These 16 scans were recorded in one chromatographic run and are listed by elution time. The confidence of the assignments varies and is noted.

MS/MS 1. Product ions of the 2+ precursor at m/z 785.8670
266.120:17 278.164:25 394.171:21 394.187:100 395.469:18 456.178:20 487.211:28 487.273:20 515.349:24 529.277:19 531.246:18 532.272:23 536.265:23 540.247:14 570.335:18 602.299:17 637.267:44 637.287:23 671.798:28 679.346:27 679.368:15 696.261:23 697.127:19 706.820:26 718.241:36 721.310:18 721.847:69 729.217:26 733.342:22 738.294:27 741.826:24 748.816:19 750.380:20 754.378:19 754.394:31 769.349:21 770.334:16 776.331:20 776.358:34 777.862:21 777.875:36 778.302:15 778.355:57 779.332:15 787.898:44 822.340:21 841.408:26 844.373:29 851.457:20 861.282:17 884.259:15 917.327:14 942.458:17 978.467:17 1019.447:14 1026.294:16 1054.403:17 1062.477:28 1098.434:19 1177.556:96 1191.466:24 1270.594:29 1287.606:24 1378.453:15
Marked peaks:
ion	m/z
y(4)	532.272
y(5) +F	679.346
y(6) +A	750.380
y(10)	1177.556
y(12) 2+ +HQ	721.847
b(3) +GAH	266.120
b(4) +Q	394.187
y(9)-H2O	1062.477
y(11)-H2O	1287.606
Proposed sequence: GAHQPDNTAFTQQR (confidence 90%)

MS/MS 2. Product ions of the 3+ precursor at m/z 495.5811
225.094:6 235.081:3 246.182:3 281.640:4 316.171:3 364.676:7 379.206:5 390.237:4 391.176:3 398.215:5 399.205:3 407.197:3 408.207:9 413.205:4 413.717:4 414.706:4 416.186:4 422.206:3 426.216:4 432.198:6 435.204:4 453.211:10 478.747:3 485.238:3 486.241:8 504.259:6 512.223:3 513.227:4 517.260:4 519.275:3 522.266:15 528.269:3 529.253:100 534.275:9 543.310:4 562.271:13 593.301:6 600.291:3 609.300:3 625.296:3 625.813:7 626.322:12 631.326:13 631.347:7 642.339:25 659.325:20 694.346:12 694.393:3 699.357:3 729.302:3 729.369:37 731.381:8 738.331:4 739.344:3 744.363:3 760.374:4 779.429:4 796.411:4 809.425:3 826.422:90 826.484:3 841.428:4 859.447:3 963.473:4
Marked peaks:
ion	m/z
y(3) +C[Carbamidomethyl]PR	432.198
y(4) +P	529.253
y(5) +I	642.339
y(6) +S	729.369
y(7) +P	826.422
y(7) 2+	413.717
y(8) +H	963.473
y(11) 2+ +SSL	625.813
y(12) 2+ +H	694.346
b(5)	522.266
b(6) +H	659.325
b(8) 2+ +PS	422.206
b(9) 2+ +I	478.747
y(4)-NH3	512.223
b(4)-H2O	391.176
b(5)-H2O	504.259
b(8)-H2O 2+	413.205
a(6)	631.326
Proposed sequence: PHSSLHPSIPC[Carbamidomethyl]PR (confidence 99%)

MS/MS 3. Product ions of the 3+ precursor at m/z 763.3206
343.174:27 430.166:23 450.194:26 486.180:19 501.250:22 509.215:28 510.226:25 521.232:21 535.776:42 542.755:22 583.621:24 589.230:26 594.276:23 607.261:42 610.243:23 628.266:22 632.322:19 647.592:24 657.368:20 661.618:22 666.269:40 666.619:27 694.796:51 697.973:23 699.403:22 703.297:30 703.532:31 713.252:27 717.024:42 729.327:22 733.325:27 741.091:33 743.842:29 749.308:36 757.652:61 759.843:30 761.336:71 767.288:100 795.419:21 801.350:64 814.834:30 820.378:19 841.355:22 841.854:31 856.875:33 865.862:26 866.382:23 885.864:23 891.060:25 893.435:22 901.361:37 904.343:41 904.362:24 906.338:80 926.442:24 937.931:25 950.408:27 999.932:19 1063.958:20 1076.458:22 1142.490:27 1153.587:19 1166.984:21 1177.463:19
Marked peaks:
ion	m/z
y(6)	607.261
y(7) +C[Carbamidomethyl]	767.288
y(8) +H	904.343
y(9) 2+ +I	509.215
y(10) +C[Carbamidomethyl]	1177.463
y(10) 2+	589.230
y(13) 2+ +VPI	743.842
y(14) 2+ +D	801.350
y(15) 2+ +E	865.862
b(7)	901.361
b(12) 2+	761.336
b(13) 2+ +C[Carbamidomethyl]	841.355
y(15)-H2O 2+	856.875
parent-NH3 3+	757.652
b(13) 2+ isotope	841.854
Proposed sequence: YQEHEDVPIC[Carbamidomethyl]IHC[Carbamidomethyl]SAGC[Carbamidomethyl]GR (confidence 99%)

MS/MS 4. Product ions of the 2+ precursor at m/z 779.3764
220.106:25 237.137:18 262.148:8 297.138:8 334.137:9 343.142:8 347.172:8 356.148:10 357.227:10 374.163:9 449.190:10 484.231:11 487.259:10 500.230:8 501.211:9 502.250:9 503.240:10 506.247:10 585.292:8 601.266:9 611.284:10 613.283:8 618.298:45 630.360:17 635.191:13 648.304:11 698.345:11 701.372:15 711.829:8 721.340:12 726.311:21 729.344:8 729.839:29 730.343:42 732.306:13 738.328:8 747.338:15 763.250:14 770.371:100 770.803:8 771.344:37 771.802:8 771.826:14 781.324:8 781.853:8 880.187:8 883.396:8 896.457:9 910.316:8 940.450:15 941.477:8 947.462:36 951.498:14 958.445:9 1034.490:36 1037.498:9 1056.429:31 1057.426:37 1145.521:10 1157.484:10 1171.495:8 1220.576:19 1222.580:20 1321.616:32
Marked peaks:
ion	m/z
y(2) +SR	262.148
y(5) +PVC[Carbamidomethyl]	618.298
y(6) +E	747.338
y(8) +SL	947.462
y(9) +S	1034.490
y(10) +W	1220.576
y(11) +T	1321.616
y(12) 2+ +H	729.839
b(2) +VH	237.137
b(5) +TWS	611.284
b(8) +SLE	940.450
b(9) +P	1037.498
y(4)-H2O	503.240
y(5)-NH3	601.266
y(6)-H2O	729.344
y(12)-NH3 2+	721.340
b(4)-H2O	506.247
parent-H2O 2+	770.371
y(12) 2+ isotope	730.343
Proposed sequence: VHTWSSLEPVC[Carbamidomethyl]SR (confidence 99%)

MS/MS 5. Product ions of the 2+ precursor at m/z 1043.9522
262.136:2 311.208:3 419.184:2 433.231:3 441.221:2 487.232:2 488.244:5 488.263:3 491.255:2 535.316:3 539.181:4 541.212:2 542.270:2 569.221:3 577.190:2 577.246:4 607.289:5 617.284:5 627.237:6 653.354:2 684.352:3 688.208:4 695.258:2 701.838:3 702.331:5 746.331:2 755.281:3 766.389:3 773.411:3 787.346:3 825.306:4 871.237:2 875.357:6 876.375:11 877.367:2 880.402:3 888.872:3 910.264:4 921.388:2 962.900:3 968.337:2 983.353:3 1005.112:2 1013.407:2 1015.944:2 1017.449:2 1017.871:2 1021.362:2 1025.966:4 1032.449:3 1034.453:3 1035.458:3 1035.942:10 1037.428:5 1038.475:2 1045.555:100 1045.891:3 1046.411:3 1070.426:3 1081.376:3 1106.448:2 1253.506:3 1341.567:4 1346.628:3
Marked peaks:
ion	m/z
y(4)	488.244
y(5) +E	617.284
y(6) +E	746.331
y(7) +E	875.357
y(9) +AA	1017.449
y(16) 2+	888.872
b(5)	627.237
b(6) +Q	755.281
b(9) +SLD	1070.426
b(12) +AAE	1341.567
b(7)-NH3	825.306
Proposed sequence: YFDNSQSLDAAEEEPSER (confidence 90%)

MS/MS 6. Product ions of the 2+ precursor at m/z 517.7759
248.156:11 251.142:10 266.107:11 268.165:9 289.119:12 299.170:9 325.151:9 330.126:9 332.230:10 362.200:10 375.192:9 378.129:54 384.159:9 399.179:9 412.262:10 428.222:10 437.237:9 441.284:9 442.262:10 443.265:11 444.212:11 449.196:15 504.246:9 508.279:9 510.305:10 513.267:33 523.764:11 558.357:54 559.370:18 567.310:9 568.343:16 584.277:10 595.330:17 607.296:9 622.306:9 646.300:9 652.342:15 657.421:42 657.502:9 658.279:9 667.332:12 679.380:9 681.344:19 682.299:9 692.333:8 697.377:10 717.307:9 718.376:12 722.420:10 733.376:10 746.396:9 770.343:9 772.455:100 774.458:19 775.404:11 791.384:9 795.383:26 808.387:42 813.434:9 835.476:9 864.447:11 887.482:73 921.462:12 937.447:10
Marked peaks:
ion	m/z
y(5)	558.357
y(6) +V	657.421
y(7) +D	772.455
y(8) +D	887.482
b(3) +FDD	378.129
y(4)-H2O	441.284
y(4)-NH3	442.262
int(VQA)	299.170
Proposed sequence: FDDVVQAIK (confidence 99%)

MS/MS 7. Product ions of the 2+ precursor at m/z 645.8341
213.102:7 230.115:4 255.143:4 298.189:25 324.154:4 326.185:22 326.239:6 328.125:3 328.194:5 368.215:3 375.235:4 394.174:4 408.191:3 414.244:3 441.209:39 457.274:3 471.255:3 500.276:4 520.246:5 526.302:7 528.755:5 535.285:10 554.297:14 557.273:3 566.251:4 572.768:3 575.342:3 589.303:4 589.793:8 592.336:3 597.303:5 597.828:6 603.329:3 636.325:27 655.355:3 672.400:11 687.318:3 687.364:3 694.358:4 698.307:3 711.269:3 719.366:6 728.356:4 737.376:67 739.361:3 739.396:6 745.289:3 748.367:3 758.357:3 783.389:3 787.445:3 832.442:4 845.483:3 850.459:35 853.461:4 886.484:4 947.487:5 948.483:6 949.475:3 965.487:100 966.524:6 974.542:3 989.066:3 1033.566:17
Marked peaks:
ion	m/z
y(3) +MYK	441.209
y(5) +GV	597.303
y(10) 2+	589.303
b(6)	694.358
b(8) +GV	850.459
b(8)-H2O	832.442
Proposed sequence: ILAVC[Carbamidomethyl]HGVMYK (confidence 65%); alternatively something else (confidence 35%)

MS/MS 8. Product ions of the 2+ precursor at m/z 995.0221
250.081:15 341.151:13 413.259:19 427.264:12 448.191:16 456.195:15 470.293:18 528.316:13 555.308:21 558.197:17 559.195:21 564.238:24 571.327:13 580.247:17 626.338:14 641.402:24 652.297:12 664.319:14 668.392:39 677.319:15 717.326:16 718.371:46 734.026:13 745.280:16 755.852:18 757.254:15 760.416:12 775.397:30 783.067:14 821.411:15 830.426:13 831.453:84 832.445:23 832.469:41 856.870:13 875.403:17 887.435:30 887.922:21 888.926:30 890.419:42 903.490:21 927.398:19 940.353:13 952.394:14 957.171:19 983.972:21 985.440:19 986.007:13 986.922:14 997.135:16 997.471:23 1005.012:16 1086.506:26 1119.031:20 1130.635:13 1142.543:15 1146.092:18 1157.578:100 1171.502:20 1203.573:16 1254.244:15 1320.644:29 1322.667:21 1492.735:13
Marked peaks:
ion	m/z
y(5)	564.238
y(6) +L	677.319
y(8) +IL	903.490
y(16) 2+	830.426
b(7)	717.326
b(11)	1086.506
y(16)-H2O 2+	821.411
parent-H2O 2+	986.007
Proposed sequence: MVVTGDNVGNVILLNMDGK (confidence 65%); alternatively AIAELGIYPAVDPLDSTSR with an M+1 precursor (confidence 5%); alternatively something else (confidence 30%)
The evidence is split between these peptides.

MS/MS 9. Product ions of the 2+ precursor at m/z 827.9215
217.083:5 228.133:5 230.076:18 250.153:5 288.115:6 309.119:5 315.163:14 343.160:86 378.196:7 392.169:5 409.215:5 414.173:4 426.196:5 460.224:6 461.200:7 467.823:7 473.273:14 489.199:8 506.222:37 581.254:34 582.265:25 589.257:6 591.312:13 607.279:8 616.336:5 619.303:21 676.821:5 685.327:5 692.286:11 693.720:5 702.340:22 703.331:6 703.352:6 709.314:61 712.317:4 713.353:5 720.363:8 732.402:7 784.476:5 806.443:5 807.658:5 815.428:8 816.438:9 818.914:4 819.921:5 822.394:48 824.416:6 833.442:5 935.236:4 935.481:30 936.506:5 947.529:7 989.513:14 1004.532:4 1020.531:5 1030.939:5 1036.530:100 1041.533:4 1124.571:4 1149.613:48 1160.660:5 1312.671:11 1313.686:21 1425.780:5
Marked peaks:
ion	m/z
y(3) +FDK	409.215
y(5) +GD	581.254
y(6) +Q	709.314
y(7) +L	822.394
y(8) +L	935.481
y(9) +T	1036.530
y(10) +I	1149.613
y(11) +Y	1312.671
y(12) +I	1425.780
b(2) +ND	230.076
b(3) +I	343.160
b(4) +Y	506.222
b(5) +I	619.303
b(6) +T	720.363
b(7) +L	833.442
y(6)-NH3	692.286
b(4)-NH3	489.199
b(6)-H2O	702.340
b(6)-NH3	703.331
b(7)-H2O	815.428
a(3)	315.163
a(5)	591.312
parent-H2O 2+	818.914
Proposed sequence: NDIYITLLQGDFDK (confidence 99%)

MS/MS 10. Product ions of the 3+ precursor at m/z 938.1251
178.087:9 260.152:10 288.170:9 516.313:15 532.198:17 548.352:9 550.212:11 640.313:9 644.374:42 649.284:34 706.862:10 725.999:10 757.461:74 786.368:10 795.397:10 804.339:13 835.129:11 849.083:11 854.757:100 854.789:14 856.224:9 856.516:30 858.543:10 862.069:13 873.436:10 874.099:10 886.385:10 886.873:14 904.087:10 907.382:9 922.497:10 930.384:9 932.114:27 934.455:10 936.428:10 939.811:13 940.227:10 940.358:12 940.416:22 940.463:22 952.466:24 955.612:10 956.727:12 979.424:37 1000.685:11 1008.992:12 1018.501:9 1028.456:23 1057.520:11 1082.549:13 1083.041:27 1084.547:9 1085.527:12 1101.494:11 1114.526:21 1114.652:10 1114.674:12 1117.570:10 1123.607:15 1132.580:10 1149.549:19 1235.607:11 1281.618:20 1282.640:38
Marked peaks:
ion	m/z
y(4)	516.313
y(5) +Q	644.374
y(6) +L	757.461
y(7) +V	856.516
y(8) +V	955.612
y(17) 2+	952.466
y(19) 2+ +FI	1082.549
y(23) 2+	1281.618
y(23) 3+	854.757
b(5)	550.212
b(6) +V	649.284
b(19) 2+	1028.456
b(5)-H2O	532.198
parent-H2O 3+	932.114
y(19) 2+ isotope	1083.041
Proposed sequence: YSPSDVFIGYHSDAC[Carbamidomethyl]ASVVLQVIER (confidence 90%)

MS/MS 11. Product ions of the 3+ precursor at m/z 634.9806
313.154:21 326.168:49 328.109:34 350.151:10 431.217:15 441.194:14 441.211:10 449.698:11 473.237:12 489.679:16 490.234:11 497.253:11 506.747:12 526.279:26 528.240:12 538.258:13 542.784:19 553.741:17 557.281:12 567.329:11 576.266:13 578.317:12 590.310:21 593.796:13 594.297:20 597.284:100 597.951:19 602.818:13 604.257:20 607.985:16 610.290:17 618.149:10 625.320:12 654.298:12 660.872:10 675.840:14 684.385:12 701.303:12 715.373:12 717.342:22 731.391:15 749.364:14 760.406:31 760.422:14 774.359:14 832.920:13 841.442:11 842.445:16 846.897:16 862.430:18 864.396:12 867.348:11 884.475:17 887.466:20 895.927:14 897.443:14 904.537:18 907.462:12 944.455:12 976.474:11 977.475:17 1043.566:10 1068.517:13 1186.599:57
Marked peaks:
ion	m/z
y(6) 2+	431.217
y(7) +D	976.474
y(9) +PI	1186.599
y(9) 2+	593.796
y(13) 2+	846.897
y(14) 3+ +P	597.284
b(3) +LPD	326.168
b(4) +D	441.194
b(6) +IY	717.342
Proposed sequence: LPDDIYPIDFHWFPK (confidence 90%)

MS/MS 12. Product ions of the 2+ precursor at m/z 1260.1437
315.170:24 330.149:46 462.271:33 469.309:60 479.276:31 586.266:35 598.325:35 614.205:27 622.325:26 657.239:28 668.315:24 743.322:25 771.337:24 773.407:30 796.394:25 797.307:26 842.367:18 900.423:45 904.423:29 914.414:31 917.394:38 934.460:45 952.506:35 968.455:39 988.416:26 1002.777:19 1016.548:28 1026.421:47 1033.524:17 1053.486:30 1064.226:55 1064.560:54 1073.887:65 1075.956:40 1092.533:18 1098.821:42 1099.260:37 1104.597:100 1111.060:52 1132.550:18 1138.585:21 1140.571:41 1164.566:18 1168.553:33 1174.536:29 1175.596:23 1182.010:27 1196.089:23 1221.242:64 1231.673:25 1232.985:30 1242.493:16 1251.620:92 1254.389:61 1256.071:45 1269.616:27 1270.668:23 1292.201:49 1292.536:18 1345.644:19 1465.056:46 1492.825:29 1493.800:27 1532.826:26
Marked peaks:
ion	m/z
y(10)	1104.597
y(13) +QIF	1492.825
b(5)	586.266
b(8) +VDN	914.414
b(6)-NH3	668.315
parent-NH3 2+	1251.620
Proposed sequence: QLC[Carbamidomethyl]SPVDNIQIFTNDSLLTVNK (confidence 60%); alternatively PPNITFPQGTLLDKSSRFC[Carbamidomethyl]QGR (confidence 10%); alternatively something else (confidence 30%)
The evidence is split between these peptides.

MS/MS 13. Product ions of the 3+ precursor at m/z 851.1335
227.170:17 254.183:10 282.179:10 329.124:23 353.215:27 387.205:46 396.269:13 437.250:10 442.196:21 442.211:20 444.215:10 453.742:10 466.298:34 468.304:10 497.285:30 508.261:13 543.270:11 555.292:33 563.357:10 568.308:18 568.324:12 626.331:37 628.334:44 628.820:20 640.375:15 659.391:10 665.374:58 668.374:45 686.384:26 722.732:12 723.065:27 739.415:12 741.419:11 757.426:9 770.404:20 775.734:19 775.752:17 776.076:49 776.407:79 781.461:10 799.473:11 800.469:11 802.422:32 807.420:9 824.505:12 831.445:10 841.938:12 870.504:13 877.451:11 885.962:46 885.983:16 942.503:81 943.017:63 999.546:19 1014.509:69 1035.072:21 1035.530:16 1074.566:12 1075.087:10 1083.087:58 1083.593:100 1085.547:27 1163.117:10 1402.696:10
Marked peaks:
ion	m/z
y(5)	497.285
y(6) +A	568.324
y(7) +P	665.374
y(8) +H	802.422
y(10) +PD	1014.509
y(11) +A	1085.547
y(11) 2+	543.270
y(13) 2+ +GL	628.334
y(14) +F	1402.696
y(18) 2+	885.962
y(19) 2+ +L	942.503
y(22) 2+ +PAI	1083.087
y(23) 2+ +C[Carbamidomethyl]	1163.117
b(3) +LLC[Carbamidomethyl]	387.205
b(5) +PA	555.292
b(6) +I	668.374
b(7) +L	781.461
y(17)-NH3 2+	841.938
y(18)-NH3 2+	877.451
y(22)-NH3 2+	1074.566
int(PAI)	282.179
int(C[Carbamidomethyl]PA)	329.124
int(LC[Carbamidomethyl]PA)	442.211
int(PAILA)	466.298
int(PAILAP)	563.357
y(22) 2+ isotope	1083.593
Proposed sequence: LLC[Carbamidomethyl]PAILAPSLFGLAPDHPAPGPAR (confidence 99%)

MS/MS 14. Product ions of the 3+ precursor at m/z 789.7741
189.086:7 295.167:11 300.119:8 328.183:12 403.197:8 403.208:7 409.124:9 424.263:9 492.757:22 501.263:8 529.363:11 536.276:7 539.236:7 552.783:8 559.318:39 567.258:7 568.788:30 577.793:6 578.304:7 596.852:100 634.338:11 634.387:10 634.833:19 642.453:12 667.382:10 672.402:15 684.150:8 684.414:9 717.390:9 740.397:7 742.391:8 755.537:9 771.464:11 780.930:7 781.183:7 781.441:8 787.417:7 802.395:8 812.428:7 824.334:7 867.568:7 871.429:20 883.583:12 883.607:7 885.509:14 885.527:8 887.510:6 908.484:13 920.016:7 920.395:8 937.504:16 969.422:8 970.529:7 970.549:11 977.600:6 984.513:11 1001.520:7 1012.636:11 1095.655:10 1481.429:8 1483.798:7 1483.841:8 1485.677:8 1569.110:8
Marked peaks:
ion	m/z
y(8)	1001.520
y(8) 2+	501.263
y(16) 2+	920.016
y(17) 2+ +T	970.529
y(8)-NH3 2+	492.757
Proposed sequence: ISVQTNEAILLALYEAVHLNR (confidence 60%); alternatively something else (confidence 40%)

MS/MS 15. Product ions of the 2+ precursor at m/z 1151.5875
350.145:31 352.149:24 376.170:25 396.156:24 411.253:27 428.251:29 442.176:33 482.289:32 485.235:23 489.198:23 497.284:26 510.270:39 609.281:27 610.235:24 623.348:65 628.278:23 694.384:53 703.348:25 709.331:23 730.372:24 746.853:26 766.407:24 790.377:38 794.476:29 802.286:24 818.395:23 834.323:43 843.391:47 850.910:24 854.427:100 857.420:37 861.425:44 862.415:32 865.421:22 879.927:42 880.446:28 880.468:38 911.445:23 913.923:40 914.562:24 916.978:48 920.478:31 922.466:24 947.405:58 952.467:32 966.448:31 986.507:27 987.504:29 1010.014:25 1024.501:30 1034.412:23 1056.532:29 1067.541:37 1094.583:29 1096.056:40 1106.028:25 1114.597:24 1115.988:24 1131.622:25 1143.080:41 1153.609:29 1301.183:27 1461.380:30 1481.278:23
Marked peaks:
ion	m/z
b(7)	510.270
b(8) +I	623.348
b(9) +A	694.384
b(10) +W	880.468
y(13)-NH3 2+	703.348
y(18)-NH3 2+	952.467
parent-NH3 2+	1143.080
Proposed sequence: GLGGPGAIAWISQAFDDDSALLK (confidence 60%); alternatively something else (confidence 40%)

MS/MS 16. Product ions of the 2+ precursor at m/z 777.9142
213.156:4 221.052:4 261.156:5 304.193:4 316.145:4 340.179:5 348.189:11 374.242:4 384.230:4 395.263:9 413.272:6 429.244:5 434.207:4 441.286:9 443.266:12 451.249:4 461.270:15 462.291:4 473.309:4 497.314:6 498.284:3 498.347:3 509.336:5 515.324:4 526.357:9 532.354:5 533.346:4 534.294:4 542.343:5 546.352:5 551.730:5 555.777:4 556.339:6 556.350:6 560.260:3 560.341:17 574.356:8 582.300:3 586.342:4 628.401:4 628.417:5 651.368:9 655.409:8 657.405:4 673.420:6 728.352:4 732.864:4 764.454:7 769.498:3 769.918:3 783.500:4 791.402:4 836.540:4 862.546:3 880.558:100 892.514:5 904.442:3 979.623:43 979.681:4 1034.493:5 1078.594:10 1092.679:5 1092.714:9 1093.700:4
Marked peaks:
ion	m/z
y(5)	651.368
y(6) +L	764.454
y(7) +Q	892.514
y(8) +W	1078.594
y(4)-H2O	534.294
Proposed sequence: FDTLWQLVEYLK (confidence 90%)

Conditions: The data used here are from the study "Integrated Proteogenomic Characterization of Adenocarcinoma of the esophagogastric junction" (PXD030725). The sample derives from Homo sapiens. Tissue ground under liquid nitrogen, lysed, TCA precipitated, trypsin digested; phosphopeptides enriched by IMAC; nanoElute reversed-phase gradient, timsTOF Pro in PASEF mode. Sample conditions: material: esophagogastric junction tissue. Digestion: trypsin.